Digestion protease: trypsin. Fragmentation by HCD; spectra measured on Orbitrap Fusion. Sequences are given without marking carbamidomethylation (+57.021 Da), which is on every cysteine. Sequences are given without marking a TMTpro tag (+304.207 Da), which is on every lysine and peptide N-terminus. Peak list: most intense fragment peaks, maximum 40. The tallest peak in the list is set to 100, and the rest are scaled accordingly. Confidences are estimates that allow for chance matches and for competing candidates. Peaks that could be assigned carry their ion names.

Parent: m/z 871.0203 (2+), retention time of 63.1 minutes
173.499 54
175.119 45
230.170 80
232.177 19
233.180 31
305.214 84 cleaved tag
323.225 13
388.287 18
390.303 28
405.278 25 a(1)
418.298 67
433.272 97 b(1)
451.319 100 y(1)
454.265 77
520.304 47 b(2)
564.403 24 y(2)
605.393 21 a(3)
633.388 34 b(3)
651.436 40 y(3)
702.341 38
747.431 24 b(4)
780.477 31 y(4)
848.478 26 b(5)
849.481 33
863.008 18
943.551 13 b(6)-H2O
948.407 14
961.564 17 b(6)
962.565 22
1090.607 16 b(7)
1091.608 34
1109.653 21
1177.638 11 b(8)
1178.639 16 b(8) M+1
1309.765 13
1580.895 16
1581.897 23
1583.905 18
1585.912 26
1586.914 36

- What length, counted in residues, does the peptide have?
  Length: 10 residues.

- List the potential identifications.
  QSINTIESLK
ID confidence: 0.99

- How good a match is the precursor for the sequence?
  The calculated m/z is 871.0212, so the error is -1.0 ppm.

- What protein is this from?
  Exocyst complex component 3 (Exoc3, Q62825), residues 98 to 107.

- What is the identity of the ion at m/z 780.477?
  m/z 780.477, ion y(4), the last 4 residues (ESLK), charge 1+.

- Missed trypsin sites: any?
  No, none.